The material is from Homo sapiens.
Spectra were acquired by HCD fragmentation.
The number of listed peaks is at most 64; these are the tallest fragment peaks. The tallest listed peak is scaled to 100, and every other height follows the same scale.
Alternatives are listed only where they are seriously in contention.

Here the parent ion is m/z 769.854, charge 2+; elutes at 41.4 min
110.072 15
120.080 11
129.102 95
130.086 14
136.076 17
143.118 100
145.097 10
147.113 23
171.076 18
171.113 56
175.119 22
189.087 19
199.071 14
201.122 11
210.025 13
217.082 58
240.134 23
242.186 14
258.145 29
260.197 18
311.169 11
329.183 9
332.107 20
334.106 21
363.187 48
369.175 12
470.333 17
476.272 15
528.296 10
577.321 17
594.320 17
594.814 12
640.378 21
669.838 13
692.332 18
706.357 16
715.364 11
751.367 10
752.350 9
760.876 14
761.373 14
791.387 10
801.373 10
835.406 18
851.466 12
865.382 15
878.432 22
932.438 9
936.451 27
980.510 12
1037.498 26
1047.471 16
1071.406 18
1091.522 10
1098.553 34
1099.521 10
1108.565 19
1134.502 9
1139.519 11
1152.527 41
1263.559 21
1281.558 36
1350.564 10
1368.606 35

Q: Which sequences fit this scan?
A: GLSEDTTEETLKES
Est. probability: 99%

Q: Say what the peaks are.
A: 143.118 -> a2; 217.082 -> y2-H2O; 171.113 -> b2; 363.187 -> y3; 1152.527 -> y10; 1281.558 -> y11; 1368.606 -> y12; 258.145 -> b3; 936.451 -> y8; 1037.498 -> y9; 240.134 -> b3-H2O; 1263.559 -> y11-H2O; 332.107 -> int. SED; 835.406 -> y7; 577.321 -> y5; 706.357 -> y6; 476.272 -> y4; 242.186 -> int. LK; 369.175 -> b4-H2O; 201.122 -> int. LS

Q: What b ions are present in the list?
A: b2 and b3.